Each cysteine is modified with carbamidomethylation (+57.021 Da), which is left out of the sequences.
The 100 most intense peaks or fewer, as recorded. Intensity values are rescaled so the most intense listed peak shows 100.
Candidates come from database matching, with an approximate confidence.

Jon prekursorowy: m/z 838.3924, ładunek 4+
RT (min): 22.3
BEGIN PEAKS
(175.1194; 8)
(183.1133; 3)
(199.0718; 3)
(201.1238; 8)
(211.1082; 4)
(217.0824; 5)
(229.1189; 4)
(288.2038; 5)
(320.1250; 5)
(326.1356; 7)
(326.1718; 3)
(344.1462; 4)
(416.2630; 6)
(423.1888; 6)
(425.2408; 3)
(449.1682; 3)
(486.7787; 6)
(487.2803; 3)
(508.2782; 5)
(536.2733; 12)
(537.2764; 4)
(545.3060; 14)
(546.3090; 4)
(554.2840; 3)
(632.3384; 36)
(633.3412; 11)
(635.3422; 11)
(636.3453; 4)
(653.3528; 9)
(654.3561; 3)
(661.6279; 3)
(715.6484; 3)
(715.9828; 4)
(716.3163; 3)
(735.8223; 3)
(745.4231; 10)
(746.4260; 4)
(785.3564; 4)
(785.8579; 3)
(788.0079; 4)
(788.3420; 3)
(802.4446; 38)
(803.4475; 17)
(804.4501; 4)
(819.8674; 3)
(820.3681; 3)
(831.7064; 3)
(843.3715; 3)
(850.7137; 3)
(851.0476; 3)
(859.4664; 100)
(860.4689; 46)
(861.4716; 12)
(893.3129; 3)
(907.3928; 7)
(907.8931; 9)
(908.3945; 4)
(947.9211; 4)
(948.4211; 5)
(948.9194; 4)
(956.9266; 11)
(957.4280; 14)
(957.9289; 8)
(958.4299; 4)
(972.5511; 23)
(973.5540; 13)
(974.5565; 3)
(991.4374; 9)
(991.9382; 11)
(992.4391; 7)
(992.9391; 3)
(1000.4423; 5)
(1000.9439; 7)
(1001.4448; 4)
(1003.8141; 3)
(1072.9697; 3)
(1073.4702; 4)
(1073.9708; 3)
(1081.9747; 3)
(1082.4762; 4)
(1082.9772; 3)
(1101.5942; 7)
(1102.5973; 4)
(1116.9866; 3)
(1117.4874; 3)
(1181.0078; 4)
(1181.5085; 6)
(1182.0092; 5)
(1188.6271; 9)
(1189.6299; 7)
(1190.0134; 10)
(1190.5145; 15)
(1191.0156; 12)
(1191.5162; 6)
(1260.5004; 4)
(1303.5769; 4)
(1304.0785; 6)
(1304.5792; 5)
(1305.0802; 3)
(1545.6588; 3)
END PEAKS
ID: EVDPLVYNM(ox)SHEDPGNVSYSEIGGLSEQIR
Probability correct: 0.99
Mods: oxidation on M9 | Chemical formula: C143H220N38O53S | Calculated monoisotopic mass: 3349.5409 Da | Mass error: -0.1 ppm | Protein match: 26S proteasome regulatory subunit 10B (PSMC6, P62333) | Protein's organism: Homo sapiens | Precursor neutral mass: 3349.540 Da | Residues the ladder does not order: E1-V2, P4-L5, Y7-D13, P14-N16
Fragment assignments: y1 at 175.1194, int. SE-H2O at 199.0718, a2 at 201.1238, b2-H2O at 211.1082, int. SE at 217.0824, b2 at 229.1189, y2 at 288.2038, b3-H2O at 326.1356, int. DPL at 326.1718, b3 at 344.1462, y3 at 416.2630, b4-H2O at 423.1888, int. VDPL at 425.2408, y9²⁺ at 486.7787, y9²⁺ M+1 at 487.2803, b5-H2O at 536.2733, b5-H2O M+1 at 537.2764, y4 at 545.3060, y4 M+1 at 546.3090, b5 at 554.2840, y5 at 632.3384, y5 M+1 at 633.3412, b6-H2O at 635.3422, b6-H2O M+1 at 636.3453, b6 at 653.3528, b6 M+1 at 654.3561, y6 at 745.4231, y6 M+1 at 746.4260, y7 at 802.4446, y7 M+1 at 803.4475, y7 M+2 at 804.4501, y8 at 859.4664, y8 M+1 at 860.4689, y8 M+2 at 861.4716, b16²⁺ at 907.3928, b16²⁺ M+1 at 907.8931, b16²⁺ M+2 at 908.3945, b17-H2O²⁺ at 947.9211, b17-NH3²⁺ at 948.4211, b17-NH3²⁺ M+1 at 948.9194, b17²⁺ at 956.9266, b17²⁺ M+1 at 957.4280, b17²⁺ M+2 at 957.9289, b17²⁺ M+3 at 958.4299, y9 at 972.5511, y9 M+1 at 973.5540, y9 M+2 at 974.5565, b18-H2O²⁺ at 991.4374, b18-H2O²⁺ M+1 at 991.9382, b18-H2O²⁺ M+2 at 992.4391, b18-H2O²⁺ M+3 at 992.9391, b18²⁺ at 1000.4423, b18²⁺ M+1 at 1000.9439, b18²⁺ M+2 at 1001.4448, b19-H2O²⁺ at 1072.9697, b19-NH3²⁺ at 1073.4702, b19-NH3²⁺ M+1 at 1073.9708, b19²⁺ at 1081.9747, b19²⁺ M+1 at 1082.4762, b19²⁺ M+2 at 1082.9772, y10 at 1101.5942, y10 M+1 at 1102.5973, b21-H2O²⁺ at 1181.0078, b21-H2O²⁺ M+1 at 1181.5085, b21-H2O²⁺ M+2 at 1182.0092, y11 at 1188.6271, y11 M+1 at 1189.6299, b21²⁺ at 1190.0134, b21²⁺ M+1 at 1190.5145, b21²⁺ M+2 at 1191.0156, b21²⁺ M+3 at 1191.5162, b24²⁺ at 1303.5769, b24²⁺ M+1 at 1304.0785, b24²⁺ M+2 at 1304.5792, b24²⁺ M+3 at 1305.0802, b13 at 1545.6588

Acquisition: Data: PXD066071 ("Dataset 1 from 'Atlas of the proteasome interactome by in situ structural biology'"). The sample is from Homo sapiens. Sample conditions: treatment: in situ SDA crosslinking with UV; fraction: SEC fraction 5. Protein cleavage by trypsin. The mass spectrometer used for acquisition was Orbitrap Eclipse.